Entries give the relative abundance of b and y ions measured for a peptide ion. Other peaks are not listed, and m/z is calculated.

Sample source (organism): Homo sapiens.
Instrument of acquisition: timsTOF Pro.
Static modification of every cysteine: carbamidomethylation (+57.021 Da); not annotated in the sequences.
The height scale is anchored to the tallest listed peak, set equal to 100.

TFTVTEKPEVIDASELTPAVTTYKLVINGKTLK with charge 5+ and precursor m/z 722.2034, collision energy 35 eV
350.171	25	b3
449.239	70	b4
493.324	85	y9^2
546.361	54	y5
623.340	87	b11^2
638.903	54	y11^2
660.404	48	y6
689.427	47	y12^2
739.951	36	y13^2
773.488	16	y7
789.485	40	y14^2
872.556	43	y8
873.530	100	y16^2
924.054	82	y17^2
980.596	62	y18^2
985.640	35	y9
1033.520	29	b9
1045.117	51	y19^2
1088.633	51	y20^2
1132.589	14	b10
1245.672	21	b11
1276.799	26	y11

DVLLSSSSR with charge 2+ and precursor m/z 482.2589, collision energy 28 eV
215.103	32	b2
328.187	49	b3
349.183	24	y3
436.215	28	y4
441.271	13	b4
523.247	100	y5
636.331	49	y6
749.415	16	y7
848.484	15	y8

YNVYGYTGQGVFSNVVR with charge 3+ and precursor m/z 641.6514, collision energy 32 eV
278.114	59	b2
361.203	58	y6^2
373.256	35	y3
377.182	41	b3
487.299	20	y4
540.245	11	b4
574.331	28	y5
597.267	11	b5
721.399	100	y6
760.330	29	b6
820.468	27	y7
861.378	47	b7
877.489	50	y8
1005.548	29	y9
1062.569	24	y10
1103.479	26	b10
1163.617	31	y11